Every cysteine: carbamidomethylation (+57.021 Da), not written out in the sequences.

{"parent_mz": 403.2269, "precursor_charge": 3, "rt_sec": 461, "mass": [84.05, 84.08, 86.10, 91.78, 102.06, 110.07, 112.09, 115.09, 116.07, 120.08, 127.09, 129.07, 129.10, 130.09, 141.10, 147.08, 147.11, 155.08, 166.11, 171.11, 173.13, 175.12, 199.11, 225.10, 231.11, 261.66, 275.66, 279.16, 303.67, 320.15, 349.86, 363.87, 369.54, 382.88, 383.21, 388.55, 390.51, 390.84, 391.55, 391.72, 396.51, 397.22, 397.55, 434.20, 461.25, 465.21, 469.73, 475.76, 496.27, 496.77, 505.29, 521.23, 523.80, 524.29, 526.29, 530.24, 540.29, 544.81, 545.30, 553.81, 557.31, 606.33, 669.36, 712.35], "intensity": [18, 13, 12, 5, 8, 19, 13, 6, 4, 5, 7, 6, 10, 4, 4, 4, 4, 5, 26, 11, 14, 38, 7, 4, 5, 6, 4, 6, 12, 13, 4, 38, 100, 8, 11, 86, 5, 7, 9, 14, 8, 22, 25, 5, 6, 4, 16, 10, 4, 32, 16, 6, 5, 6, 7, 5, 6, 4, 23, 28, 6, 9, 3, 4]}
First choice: TPARPQPERR - near certain
Modified residues: none; Formula: C50H86N20O15; Theoretical neutral mass: 1206.6582 Da; Mass error: +0.6 ppm; Observed mass: 1206.659 Da
Fragment ions: 84.05 E-H2O immonium | 102.06 E immonium | 112.09 R-NH3 immonium | 166.11 y2++ | 171.11 a2+ | 175.12 y1+ | 199.11 b2+ | 279.16 y4++ | 369.54 y9+++ | 391.72 y6++ | 397.22 parent-H2O+++ | 397.55 parent-NH3+++ | 461.25 y7-NH3++ | 496.77 y8-NH3++ | 505.29 y8++ | 540.29 y4-NH3+ | 544.81 y9-H2O++ | 545.30 y9-NH3++ | 553.81 y9++ | 557.31 y4+

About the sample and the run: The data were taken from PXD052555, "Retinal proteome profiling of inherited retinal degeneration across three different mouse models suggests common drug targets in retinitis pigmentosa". Origin (species): Mus musculus. Sample conditions: material: retina; genotype: wild type; health: healthy; time: postnatal day 38; setting: dark rearing to postnatal day 28, then cyclic light rearing for 9 days; sex: male. Proteolysis was carried out with trypsin. For these measurements the instrument was Q Exactive and fragmentation was done by HCD.